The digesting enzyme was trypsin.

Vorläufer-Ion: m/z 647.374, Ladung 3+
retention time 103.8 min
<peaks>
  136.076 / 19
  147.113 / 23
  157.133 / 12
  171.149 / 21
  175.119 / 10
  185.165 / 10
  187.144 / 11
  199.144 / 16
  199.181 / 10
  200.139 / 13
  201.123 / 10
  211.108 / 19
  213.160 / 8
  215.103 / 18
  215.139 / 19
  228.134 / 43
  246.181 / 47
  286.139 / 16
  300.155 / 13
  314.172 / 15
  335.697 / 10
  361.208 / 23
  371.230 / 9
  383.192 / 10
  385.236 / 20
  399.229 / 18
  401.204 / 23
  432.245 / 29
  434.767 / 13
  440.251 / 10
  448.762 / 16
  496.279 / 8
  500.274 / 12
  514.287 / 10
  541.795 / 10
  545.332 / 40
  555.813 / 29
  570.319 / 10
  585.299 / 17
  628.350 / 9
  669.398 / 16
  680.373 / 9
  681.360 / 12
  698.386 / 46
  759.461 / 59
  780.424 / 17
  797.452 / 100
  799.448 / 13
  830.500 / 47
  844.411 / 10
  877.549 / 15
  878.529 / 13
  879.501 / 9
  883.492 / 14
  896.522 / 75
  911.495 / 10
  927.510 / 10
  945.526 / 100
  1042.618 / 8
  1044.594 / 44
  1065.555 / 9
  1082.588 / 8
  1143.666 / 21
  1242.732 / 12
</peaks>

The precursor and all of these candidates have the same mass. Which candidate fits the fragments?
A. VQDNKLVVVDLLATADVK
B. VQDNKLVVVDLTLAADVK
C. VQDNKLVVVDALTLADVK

It is C, VQDNKLVVVDALTLADVK.

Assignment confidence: 99%
What each peak is: 147.113 = y_1 | 246.181 = y_2 | 361.208 = y_3 | 432.245 = y_4 | 545.332 = y_5 | 759.461 = y_7 | 830.500 = y_8 | 945.526 = y_9 | 1044.594 = y_10 | 1143.666 = y_11 | 1242.732 = y_12 | 228.134 = b_2 | 585.299 = b_5 | 698.386 = b_6 | 797.452 = b_7 | 399.229 = b_7^2+ | 896.522 = b_8 | 448.762 = b_8^2+ | 555.813 = b_10^2+ | 371.230 = y_7-18^2+ | 927.510 = y_9-18 | 514.287 = y_10-17^2+ | 211.108 = b_2-17 | 680.373 = b_6-18 | 681.360 = b_6-17 | 780.424 = b_7-17 | 879.501 = b_8-17 | 440.251 = b_8-17^2+ | 200.139 = a_2 | 171.149 = int(VV-28) | 185.165 = int(LV-28) | 187.144 = int(LT-28) | 199.144 = int(VV) | 213.160 = int(LV) | 215.103 = int(VD) | 215.139 = int(LT) | 286.139 = int(VDA) | 300.155 = int(DAL) | 314.172 = int(VVD) | 401.204 = int(DALT)